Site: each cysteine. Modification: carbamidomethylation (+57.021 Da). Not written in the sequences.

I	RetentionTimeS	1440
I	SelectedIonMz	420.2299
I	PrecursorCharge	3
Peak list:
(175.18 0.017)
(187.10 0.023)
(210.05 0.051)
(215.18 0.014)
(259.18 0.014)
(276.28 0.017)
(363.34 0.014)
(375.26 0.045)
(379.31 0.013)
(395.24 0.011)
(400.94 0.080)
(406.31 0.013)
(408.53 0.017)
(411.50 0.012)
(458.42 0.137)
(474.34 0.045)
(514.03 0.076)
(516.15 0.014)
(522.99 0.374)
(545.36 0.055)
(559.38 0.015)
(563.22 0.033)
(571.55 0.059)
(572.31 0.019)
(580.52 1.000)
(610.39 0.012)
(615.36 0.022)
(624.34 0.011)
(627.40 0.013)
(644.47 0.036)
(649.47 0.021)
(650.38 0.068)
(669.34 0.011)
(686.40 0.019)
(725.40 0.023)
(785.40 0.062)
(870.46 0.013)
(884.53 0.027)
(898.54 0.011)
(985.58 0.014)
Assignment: VDEDRVAVVTR (99%)
Modified residues: none
Error: +0.1 ppm
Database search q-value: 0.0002
Precursor neutral mass: 1257.668 Da
Fragment matches: y10++ = 580.52, y9++ = 522.99, y8++ = 458.42, y7++ = 400.94, y9-H2O++ = 514.03, b7+ = 785.40, y10-H2O++ = 571.55, y5+ = 545.36, y3+ = 375.26, y4+ = 474.34, y6+ = 644.47, b8+ = 884.53, a2+ = 187.10, b5+ = 615.36

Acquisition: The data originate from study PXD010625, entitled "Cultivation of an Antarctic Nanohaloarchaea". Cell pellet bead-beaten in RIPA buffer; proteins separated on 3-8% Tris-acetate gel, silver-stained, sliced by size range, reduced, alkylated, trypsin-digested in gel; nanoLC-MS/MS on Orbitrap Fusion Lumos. Protein cleavage by trypsin. Tandem mass spectra were obtained on Orbitrap Fusion Lumos. The fragment scans are low resolution (about ±0.5 m/z).